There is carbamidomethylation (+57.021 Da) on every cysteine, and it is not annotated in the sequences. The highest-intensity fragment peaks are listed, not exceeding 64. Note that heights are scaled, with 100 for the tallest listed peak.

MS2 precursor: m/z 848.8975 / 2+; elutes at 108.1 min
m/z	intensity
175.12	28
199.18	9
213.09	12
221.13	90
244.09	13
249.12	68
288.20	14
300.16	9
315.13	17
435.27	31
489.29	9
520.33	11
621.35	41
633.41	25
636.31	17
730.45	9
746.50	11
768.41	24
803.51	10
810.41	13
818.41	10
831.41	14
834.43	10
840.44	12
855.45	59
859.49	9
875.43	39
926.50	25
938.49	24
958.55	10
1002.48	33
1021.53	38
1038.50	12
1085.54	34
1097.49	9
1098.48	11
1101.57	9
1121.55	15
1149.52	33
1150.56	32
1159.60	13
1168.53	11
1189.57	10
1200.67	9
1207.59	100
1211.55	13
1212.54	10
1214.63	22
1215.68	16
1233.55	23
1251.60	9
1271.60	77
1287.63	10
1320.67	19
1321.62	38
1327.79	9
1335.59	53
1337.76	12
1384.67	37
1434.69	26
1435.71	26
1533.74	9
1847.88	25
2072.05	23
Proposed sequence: TFIGEM(+15.99)M(+15.99)SFWFLR
Match confidence: 99%
Molecular formula: C80H113N17O20S2; Precursor error: +0.9 ppm; Matched intensity: 36%; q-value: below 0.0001; Protein: Uncharacterized protein (g.25370, A0A1B6FE22); Neutral mass: 1695.780 Da; Residues whose order the peaks leave open: T1-F2, G4-E5
Fragment matches:
ion	m/z
a(2)	221.13
b(2)	249.12
y(6)	855.45
y(10)	1335.59
y(4)	621.35
y(11)-CH4SO	1384.67
y(7)	1002.48
y(8)	1149.52
y(3)	435.27
y(1)	175.12
y(5)	768.41
y(7)-CH4SO	938.49
y(2)	288.20

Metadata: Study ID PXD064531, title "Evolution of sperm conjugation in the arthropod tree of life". Conditions of this sample: organism: Cuerna striata; material: spermatostyles (pooled from several males); extract: SDS-PAGE gel slice, in-gel tryptic digest; fraction: gel slice 2. Proteins were subjected to digestion with trypsin. MS instrument: Orbitrap Fusion Lumos.